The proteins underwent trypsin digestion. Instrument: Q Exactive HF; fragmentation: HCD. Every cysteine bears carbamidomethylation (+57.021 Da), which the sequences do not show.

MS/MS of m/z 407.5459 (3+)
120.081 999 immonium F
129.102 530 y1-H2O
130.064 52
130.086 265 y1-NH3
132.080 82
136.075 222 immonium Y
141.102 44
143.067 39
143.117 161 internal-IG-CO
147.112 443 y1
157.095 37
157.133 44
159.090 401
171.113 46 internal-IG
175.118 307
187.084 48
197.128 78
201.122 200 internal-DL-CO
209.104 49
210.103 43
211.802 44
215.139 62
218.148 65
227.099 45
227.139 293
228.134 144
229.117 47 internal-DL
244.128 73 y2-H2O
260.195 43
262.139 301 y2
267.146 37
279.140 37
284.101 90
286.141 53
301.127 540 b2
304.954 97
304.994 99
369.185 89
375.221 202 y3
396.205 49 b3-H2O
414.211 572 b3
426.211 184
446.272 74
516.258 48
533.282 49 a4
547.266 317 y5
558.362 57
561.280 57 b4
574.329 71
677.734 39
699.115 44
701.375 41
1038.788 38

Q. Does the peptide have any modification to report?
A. None to report.

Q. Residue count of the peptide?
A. Residues: 10.

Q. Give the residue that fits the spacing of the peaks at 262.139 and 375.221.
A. gap=113.082; residue=leucine or isoleucine (L/I); residue mass=113.084

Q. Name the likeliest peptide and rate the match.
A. YHLFIGDLDK 0.99

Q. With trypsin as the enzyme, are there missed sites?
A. No missed sites.

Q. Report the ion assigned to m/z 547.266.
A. m/z 547.266 is due to y5, that is, the last 5 residues (GDLDK), charge 1+.